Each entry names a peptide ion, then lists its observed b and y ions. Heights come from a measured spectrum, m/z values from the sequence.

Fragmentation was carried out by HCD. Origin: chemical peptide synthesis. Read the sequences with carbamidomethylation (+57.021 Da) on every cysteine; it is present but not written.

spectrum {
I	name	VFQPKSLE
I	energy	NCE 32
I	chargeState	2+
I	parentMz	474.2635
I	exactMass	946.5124
idx|m/e|norm. int.|label
1|148.060|21|y1
2|247.144|23|b2
3|261.145|2|y2
4|348.177|2|y3
5|375.203|4|b3
6|476.271|17|y4
7|573.324|100|y5
8|687.382|3|b6
9|701.383|12|y6
10|848.451|5|y7
}

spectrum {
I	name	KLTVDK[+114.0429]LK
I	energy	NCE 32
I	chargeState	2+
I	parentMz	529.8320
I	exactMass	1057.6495
idx|m/e|norm. int.|label
1|147.113|7|y1
2|242.186|13|b2
3|260.197|3|y2
4|343.234|3|b3
5|442.302|2|b4
6|456.779|1|b7^2
7|465.785|1|y7^2
8|502.335|14|y3
9|557.329|5|b5
10|617.362|18|y4
11|716.430|18|y5
12|799.467|8|b6
13|817.478|100|y6
14|912.551|10|b7
15|930.562|50|y7
}

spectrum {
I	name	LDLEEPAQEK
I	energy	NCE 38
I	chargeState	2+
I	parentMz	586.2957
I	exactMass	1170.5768
idx|m/e|norm. int.|label
1|147.113|18|y1
2|229.118|55|b2
3|276.155|11|y2
4|286.656|4|y5^2
5|342.202|6|b3
6|404.214|14|y3
7|471.245|2|b4
8|475.251|18|y4
9|572.304|100|y5
10|701.346|15|y6
11|830.389|16|y7
12|943.473|7|y8
13|1058.500|7|y9
}

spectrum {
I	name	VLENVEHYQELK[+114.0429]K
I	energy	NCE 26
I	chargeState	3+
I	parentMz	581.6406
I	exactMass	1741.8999
idx|m/e|norm. int.|label
1|147.113|1|y1
2|213.160|16|b2
3|342.202|1|b3
4|389.251|2|y2
5|456.245|1|b4
6|502.335|1|y3
7|530.283|2|y7^2
8|594.804|5|y8^2
9|631.377|2|y4
10|644.338|4|y9^2
11|701.360|22|y10^2
12|759.436|1|y5
13|765.881|100|y11^2
14|822.423|34|y12^2
15|922.499|2|y6
16|1059.558|1|y7
}

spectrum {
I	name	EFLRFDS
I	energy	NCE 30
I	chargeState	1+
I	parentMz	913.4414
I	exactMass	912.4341
idx|m/e|norm. int.|label
1|277.118|30|b2
2|368.145|3|y3
3|390.202|6|b3
4|524.246|5|y4
5|546.303|27|b4
6|637.330|4|y5
7|693.372|6|b5
8|784.399|25|y6
9|808.399|100|b6
}

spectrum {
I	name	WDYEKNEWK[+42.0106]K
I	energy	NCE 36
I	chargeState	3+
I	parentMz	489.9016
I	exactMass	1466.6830
idx|m/e|norm. int.|label
1|147.113|46|y1
2|302.114|4|b2
3|317.218|100|y2
4|437.743|17|y6^2
5|483.204|3|b7^2
6|502.264|8|y7^2
7|503.298|52|y3
8|583.796|11|y8^2
9|632.340|28|y4
10|641.309|11|y9^2
11|746.383|54|y5
12|874.478|29|y6
13|965.400|7|b7
14|1003.521|13|y7
}

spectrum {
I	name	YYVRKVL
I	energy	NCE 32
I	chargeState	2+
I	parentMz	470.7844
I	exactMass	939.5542
idx|m/e|norm. int.|label
1|132.102|17|y1
2|231.170|5|y2
3|327.134|14|b2
4|355.703|3|b5^2
5|359.265|4|y3
6|389.253|19|y6^2
7|405.237|36|b6^2
8|515.366|14|y4
9|582.303|5|b4
10|614.435|100|y5
11|710.398|37|b5
12|777.498|81|y6
13|809.467|13|b6
}

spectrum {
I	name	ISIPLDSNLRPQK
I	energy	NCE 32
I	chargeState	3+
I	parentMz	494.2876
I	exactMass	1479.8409
idx|m/e|norm. int.|label
1|147.113|2|y1
2|201.123|11|b2
3|372.224|5|y3
4|421.746|2|y7^2
5|479.259|6|y8^2
6|528.325|4|y4
7|535.801|8|y9^2
8|584.328|100|y10^2
9|640.870|6|y11^2
10|684.386|3|y12^2
11|755.452|3|y6
12|842.484|9|y7
13|957.511|23|y8
14|1070.595|8|y9
15|1167.648|4|y10
}